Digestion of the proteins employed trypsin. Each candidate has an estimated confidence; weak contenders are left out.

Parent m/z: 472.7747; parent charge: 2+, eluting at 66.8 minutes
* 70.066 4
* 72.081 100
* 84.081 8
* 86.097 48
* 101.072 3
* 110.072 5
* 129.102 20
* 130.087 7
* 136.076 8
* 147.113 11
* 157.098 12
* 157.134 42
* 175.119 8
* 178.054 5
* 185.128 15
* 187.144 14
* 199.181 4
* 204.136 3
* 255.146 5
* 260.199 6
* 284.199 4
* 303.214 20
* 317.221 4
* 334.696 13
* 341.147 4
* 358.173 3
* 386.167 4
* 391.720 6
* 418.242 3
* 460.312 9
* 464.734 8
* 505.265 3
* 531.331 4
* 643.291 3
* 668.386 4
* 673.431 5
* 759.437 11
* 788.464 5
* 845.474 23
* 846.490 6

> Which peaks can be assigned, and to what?
147.113 y1 | 260.199 y2 | 460.312 y4 | 673.431 y6 | 788.464 y7 | 845.474 y8 | 157.098 b2 | 386.167 b4 | 130.087 y1-NH3 | 129.102 a2 | 358.173 a4 | 72.081 immonium V | 84.081 immonium K-NH3 | 86.097 immonium L/I

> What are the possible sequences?
VGDNVSLIK
P(correct): 0.99